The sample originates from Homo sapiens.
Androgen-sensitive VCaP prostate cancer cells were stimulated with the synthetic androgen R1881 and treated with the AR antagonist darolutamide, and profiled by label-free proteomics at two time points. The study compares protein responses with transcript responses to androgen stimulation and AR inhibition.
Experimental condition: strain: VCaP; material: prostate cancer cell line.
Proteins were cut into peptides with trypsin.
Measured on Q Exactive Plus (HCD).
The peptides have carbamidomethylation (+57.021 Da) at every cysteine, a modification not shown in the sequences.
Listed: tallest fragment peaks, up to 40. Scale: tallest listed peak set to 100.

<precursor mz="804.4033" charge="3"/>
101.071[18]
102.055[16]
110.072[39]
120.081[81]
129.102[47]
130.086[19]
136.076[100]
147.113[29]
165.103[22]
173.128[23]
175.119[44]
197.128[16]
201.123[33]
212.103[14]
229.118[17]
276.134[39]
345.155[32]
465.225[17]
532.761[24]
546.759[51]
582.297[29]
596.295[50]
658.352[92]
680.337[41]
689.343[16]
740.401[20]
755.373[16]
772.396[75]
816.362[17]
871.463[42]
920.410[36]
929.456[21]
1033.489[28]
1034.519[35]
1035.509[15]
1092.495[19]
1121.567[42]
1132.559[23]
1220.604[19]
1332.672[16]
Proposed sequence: DSPLEHHLYVVSYVNPGEVTR (confidence 99%)
PTMs: none | Elemental formula: C108H163N29O34 | Calculated monoisotopic mass: 2410.1917 Da | Precursor error: -1.5 ppm | Cleavages seen: 10 of 20 | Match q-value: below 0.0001 | Protein match: Dipeptidyl peptidase 8 (DPP8, Q6V1X1) | Location: 545-565 | Observed mass: 2410.188 Da | Stretches of unproven order: D1-H7, P16-T20
Annotated peaks: imm. E (102.06); imm. H (110.07); imm. Y (136.08); int VT-CO (173.13); y1 (175.12); int VT (201.12); int NP (212.10); int EV (229.12); b8(2+) (465.23); b9(2+) (546.76); b10(2+) (596.30); y6 (658.35); b12-H2O(2+) (680.34); b12(2+) (689.34); y7-NH3 (755.37); y7 (772.40); b7 (816.36); y8 (871.46); b8 (929.46); y9 (1034.52); b9 (1092.50); y10 (1121.57)